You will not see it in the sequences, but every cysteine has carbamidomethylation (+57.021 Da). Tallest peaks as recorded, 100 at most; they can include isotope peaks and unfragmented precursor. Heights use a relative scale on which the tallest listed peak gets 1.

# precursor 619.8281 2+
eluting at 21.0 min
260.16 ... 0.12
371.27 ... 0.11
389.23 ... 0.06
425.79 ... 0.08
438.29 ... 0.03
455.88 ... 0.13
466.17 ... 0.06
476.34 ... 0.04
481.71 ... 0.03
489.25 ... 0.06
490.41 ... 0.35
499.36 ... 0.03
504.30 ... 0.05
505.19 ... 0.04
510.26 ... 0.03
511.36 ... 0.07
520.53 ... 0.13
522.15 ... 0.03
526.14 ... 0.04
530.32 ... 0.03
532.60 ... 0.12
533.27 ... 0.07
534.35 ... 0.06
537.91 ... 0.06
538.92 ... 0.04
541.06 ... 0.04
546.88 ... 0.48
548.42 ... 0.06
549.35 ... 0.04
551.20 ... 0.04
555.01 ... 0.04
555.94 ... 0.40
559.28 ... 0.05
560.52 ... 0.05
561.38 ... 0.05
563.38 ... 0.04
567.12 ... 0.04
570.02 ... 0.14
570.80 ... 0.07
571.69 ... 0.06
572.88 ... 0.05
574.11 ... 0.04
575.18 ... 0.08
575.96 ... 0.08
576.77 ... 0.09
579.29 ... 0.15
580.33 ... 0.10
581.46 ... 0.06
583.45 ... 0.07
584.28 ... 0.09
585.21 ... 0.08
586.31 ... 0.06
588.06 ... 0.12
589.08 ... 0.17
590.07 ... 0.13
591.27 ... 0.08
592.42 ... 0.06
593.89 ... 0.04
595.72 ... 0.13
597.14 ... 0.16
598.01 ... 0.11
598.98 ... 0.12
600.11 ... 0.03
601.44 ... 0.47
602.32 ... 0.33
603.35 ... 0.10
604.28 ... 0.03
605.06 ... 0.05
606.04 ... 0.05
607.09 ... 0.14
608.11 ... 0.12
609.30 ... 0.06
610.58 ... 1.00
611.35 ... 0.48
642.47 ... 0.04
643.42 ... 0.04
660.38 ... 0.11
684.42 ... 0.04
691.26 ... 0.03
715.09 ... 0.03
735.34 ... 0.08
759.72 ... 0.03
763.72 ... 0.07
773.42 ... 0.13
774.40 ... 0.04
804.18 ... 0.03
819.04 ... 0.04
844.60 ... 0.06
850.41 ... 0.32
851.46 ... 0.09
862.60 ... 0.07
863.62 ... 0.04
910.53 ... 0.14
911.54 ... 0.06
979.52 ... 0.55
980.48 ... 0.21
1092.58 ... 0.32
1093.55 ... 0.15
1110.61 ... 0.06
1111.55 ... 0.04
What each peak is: y2 at 260.16, y3-H2O at 371.27, y3 at 389.23, b8^2 at 425.79, y7^2 at 455.88, b5 at 466.17, b9^2 at 490.41, y4 at 504.30, y8^2 at 520.53, b10^2 or y9-H2O^2 at 546.88, y9^2 at 555.94, b6 at 579.29, y10^2 at 584.28, parent-H2O^2 at 610.58, y5 at 660.38, b7 at 735.34, y6 at 773.42, y6 M+1 at 774.40, b8 at 850.41, b8 M+1 at 851.46, y7 at 910.53, y7 M+1 at 911.54, b9 at 979.52, b9 M+1 at 980.48, b10 at 1092.58, y9 at 1110.61, y9 M+1 at 1111.55
Top candidate: AGAEHLRDELK (0.99)
Error: +0.1 ppm; Matched intensity: 48%; Neutral mass: 1237.642 Da; Cleavage: one end was not made by the enzyme

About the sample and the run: Sample organism: Chlamydomonas reinhardtii. Protease for the digest: trypsin. Fragmentation = CID. Fragments were measured at unit resolution, so match them within 0.5 m/z.